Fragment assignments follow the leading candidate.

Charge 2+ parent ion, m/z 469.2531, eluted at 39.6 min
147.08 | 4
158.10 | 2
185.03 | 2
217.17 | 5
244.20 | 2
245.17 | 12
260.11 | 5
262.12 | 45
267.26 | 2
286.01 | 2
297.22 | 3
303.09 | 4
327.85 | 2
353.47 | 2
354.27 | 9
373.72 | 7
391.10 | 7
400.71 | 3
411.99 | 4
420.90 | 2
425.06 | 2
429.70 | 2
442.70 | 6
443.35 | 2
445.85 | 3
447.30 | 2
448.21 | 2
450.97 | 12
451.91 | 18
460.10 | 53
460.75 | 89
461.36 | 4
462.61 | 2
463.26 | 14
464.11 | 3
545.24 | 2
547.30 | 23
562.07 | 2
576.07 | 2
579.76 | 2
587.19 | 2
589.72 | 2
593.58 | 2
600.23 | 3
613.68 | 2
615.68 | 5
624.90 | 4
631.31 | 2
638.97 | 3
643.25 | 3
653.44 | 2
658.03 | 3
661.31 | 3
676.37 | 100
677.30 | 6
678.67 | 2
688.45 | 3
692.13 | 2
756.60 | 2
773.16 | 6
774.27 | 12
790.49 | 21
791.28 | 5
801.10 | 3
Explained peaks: {"y1": 147.08, "b2-H2O": 244.20, "b2-NH3": 245.17, "y2": 260.11, "b2": 262.12, "b3": 391.10, "y5": 547.30, "b6-NH3": 661.31, "y6": 676.37, "y6+i": 677.30, "b7-NH3": 774.27, "y7": 790.49}
Call: FNESSLLK (almost certain)
Modified residues: none
Explained intensity: 42%
Source protein: alpha-galactosidase (SAMN02745229_01503, A0A1M5YI90)
Protein's organism: Butyrivibrio fibrisolvens
Order not shown by the fragments: S4-L6

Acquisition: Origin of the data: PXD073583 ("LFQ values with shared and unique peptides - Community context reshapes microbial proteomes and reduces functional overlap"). Sample details: medium: YCFA medium. Proteins were cut into peptides with trypsin. Which fragmentation method? CID. The fragment scans are low resolution (about ±0.5 m/z).